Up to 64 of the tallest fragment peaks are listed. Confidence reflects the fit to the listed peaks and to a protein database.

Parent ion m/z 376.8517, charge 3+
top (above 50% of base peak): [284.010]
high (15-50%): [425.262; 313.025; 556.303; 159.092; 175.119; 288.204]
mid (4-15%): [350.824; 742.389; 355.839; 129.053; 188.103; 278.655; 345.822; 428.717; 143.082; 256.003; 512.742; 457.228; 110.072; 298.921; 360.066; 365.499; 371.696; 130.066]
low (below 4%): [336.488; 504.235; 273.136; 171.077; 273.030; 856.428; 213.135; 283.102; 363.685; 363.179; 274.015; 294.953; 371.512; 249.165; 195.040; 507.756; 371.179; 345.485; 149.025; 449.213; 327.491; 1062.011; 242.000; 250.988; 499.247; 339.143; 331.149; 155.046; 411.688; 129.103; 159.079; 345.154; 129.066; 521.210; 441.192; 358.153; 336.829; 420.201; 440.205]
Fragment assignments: 110.072 [immonium H]; 159.092 [immonium W]; 175.119 [y1]; 188.103 [a2]; 213.135 [y3 2+]; 278.655 [y4 2+]; 288.204 [y2]; 358.153 [GNW internal]; 363.179 [y5-NH3 2+]; 371.179 [prec-NH3 3+]; 371.512 [prec-NH3 3+ iso1]; 371.696 [y5 2+]; 420.201 [y6-NH3 2+]; 425.262 [y3]; 428.717 [y6 2+]; 457.228 [y7 2+]; 507.756 [y8 2+]; 556.303 [y4]; 742.389 [y5]; 856.428 [y6]
ID: NTGNWMHIR
P(correct): 0.99
Modifications: none
Elemental formula: C48H73N17O13S
Monoisotopic mass: 1127.5294 Da
Matched intensity: 41%
Cleavages seen: 8 of 8
Species: Homo sapiens

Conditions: Derived from Homo sapiens. Dissociation method: HCD.